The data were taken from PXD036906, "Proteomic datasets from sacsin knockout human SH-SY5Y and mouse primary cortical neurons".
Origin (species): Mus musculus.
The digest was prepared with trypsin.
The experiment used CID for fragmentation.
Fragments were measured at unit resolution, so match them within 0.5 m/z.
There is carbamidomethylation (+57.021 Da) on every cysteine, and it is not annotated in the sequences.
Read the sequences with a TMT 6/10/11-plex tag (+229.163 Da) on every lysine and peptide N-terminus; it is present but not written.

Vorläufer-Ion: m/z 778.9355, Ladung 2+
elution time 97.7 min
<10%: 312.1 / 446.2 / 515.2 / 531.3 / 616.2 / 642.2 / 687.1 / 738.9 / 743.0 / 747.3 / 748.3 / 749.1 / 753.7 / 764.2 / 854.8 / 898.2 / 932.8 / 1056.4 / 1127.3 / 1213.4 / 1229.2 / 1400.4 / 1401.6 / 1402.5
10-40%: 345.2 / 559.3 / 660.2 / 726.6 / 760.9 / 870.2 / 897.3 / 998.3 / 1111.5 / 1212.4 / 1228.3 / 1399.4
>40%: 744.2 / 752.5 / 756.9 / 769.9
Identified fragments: y6 (687.1), y8 (897.3), y9 (998.3), y10 (1111.5), y11 (1212.4), b1 (345.2), b2 (446.2), b3 (559.3), b4 (660.2), b6 (870.2), b7 (1056.4), b8 (1127.3), b9 (1228.3), y3-NH3 (312.1), b4-H2O (642.2), a3 (531.3), precursor-H2O++ (769.9), y8 M+1 (898.2), y11 M+1 (1213.4), b9 M+1 (1229.2)
Candidate peptides:
#1 DTITPLWATPGR, probability 99%
Modifications: only the fixed ones
Formula: C68[13C]4H114N17[15N]O20
Monoisotopic mass: 1555.8561 Da
Precursor mass error: +0.2 ppm
Explained intensity: 42%
Backbone bonds with an ion: 8 of 11
Taxon: Mus musculus
Precursor neutral mass: 1555.856 Da
Order not fixed by the main ion series: P5-L6, P10-R12